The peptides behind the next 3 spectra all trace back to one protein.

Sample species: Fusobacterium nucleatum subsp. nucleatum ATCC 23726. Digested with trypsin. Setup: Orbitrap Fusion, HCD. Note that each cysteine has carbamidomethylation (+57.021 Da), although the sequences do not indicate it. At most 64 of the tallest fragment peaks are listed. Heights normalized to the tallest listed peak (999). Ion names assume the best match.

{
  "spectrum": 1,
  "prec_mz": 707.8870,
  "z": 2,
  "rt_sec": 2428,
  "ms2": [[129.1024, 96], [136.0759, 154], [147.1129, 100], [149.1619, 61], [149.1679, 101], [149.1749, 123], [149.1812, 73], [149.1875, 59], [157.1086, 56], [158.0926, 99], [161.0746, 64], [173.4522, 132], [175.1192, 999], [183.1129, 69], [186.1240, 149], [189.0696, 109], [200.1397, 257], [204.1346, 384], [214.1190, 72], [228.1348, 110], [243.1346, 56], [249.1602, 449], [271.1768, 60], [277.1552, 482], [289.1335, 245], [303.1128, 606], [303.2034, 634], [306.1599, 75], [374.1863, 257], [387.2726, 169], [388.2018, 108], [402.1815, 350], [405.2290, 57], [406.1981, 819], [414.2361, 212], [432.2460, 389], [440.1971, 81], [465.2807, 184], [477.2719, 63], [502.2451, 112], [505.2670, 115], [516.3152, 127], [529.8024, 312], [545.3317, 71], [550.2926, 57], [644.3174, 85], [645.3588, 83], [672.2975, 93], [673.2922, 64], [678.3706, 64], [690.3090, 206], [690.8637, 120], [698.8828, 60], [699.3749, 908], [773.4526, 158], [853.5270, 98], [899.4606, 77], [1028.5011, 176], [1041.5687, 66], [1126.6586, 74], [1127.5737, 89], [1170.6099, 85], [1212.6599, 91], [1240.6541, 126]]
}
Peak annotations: y1 +R 175.1192, y3 +VI 387.2726, y4 +E 516.3152, y5 +E 645.3588, y6 +K 773.4526, y7++ +R 465.2807, y8++ +E 529.8024, b2 +NL 228.1348, b7 899.4606, b8 +E 1028.5011, b9 +V 1127.5737, b10 +I 1240.6541, y1-H2O 157.1086, y1-NH3 158.0926, y2-NH3 271.1768, y8-NH3 1041.5687, y9-NH3 1170.6099, a2 200.1397, a10 1212.6599, prec-H2O++ 698.8828, prec-NH3++ 699.3749
Top hit: NLEERKEEVIR
Posterior probability: 99%

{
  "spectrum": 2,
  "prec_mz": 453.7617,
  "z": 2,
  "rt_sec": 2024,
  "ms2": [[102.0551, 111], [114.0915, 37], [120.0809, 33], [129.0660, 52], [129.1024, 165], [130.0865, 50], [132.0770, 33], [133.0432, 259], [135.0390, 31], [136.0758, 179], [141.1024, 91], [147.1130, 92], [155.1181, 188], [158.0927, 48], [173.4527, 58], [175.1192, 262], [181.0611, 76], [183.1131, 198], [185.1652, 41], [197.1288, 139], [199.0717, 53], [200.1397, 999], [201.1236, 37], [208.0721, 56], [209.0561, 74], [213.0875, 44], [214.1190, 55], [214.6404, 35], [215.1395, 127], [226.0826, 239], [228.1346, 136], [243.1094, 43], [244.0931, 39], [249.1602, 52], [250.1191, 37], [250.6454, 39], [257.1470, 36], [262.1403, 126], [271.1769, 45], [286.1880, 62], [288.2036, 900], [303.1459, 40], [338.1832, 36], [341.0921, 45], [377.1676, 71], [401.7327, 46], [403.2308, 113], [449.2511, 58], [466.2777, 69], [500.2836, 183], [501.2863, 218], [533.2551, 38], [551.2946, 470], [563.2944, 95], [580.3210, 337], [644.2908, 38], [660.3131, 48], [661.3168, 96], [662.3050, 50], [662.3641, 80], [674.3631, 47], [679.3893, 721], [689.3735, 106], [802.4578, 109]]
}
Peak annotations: y1 +K 147.1130, y3 +YR 466.2777, y4 +N 580.3210, y5 +V 679.3893, b2 +NI 228.1346, y1-H2O 129.1024, y1-NH3 130.0865, y2-NH3 286.1880, y3-NH3 449.2511, y4-NH3 563.2944, y5-NH3 662.3641, a2 200.1397, immonium Y 136.0758
Top hit: NIVNYRK
Posterior probability: 99%

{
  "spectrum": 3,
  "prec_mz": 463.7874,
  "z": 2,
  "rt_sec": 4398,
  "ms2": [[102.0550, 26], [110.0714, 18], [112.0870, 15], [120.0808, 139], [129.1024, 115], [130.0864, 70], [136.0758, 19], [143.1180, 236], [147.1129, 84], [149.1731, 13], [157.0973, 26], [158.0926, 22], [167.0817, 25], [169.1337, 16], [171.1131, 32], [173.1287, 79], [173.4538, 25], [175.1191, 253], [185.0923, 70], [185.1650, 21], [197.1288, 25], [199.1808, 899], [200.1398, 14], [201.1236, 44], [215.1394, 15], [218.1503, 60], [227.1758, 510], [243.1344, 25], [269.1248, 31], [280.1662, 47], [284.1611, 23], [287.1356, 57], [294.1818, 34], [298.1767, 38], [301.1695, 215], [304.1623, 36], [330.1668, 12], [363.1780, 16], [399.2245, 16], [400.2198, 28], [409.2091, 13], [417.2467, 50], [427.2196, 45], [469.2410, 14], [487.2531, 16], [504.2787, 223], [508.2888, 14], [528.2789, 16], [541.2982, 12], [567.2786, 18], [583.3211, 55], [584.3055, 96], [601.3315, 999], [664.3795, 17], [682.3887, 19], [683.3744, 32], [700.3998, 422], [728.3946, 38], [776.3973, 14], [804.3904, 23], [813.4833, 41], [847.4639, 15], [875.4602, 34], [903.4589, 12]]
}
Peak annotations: y1 +R 175.1191, y2 +E 304.1623, y3 +I 417.2467, y4 +S 504.2787, y5 +P 601.3315, y5++ 301.1695, y6 +V 700.3998, y7 +I 813.4833, b2 +LI 227.1758, y1-NH3 158.0926, y2-NH3 287.1356, y3-NH3 400.2198, y4-NH3 487.2531, y5-H2O 583.3211, y5-NH3 584.3055, y6-H2O 682.3887, y6-NH3 683.3744, a2 199.1808, int PS-CO 157.0973, int PS-H2O 167.0817, int VP-CO 169.1337, int SI-CO 173.1287, int PS 185.0923, int VP 197.1288, int SI 201.1236, int IE-CO 215.1394, int IE 243.1344, int PSI-H2O 280.1662, int VPS 284.1611, int PSI 298.1767, int SIE 330.1668, int PSIE 427.2196, immonium E 102.0550, immonium R-NH3 112.0870
Top hit: LIVPSIER
Posterior probability: 99%

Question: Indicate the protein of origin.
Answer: Tex-like protein N-terminal domain protein (HMPREF0397_1448, D5RE13).

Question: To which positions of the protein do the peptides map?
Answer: NLEERKEEVIR (63-73), LIVPSIER (276-283), NIVNYRK (513-519).

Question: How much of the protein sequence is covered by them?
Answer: The coverage comes to 26 of 722 residues, or 4%.